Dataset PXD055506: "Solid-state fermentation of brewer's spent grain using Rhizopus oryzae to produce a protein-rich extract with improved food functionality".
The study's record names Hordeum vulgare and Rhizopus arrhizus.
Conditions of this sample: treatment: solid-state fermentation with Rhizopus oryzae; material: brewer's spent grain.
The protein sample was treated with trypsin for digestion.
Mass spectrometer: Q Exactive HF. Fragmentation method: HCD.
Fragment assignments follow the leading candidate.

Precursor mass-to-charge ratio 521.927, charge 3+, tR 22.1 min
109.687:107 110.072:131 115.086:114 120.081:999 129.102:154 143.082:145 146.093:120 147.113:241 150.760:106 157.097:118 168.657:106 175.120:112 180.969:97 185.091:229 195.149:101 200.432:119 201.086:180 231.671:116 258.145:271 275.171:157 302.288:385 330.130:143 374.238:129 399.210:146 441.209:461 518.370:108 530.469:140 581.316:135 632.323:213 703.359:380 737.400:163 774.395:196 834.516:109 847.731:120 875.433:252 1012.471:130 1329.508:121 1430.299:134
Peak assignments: 115.086 -> int AA-CO, 120.081 -> Imm-F, 129.102 -> y_1-H2O, 143.082 -> int AA, 147.113 -> y_1, 157.097 -> a_2, 185.091 -> b_2, 201.086 -> int AE, 258.145 -> y_2-NH3, 275.171 -> y_2, 330.130 -> int AEE, 374.238 -> y_3, 441.209 -> b_4, 632.323 -> y_5, 703.359 -> y_6, 774.395 -> y_7
Suggested sequence: PSQQFTTAAEEVQK, probability 99%
Calculated monoisotopic mass: 1562.7577 Da; Matched intensity: 57%; Bond coverage: 8 of 13; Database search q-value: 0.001; Precursor neutral mass: 1562.759 Da; Order not shown by the fragments: P1-S2, F5-T7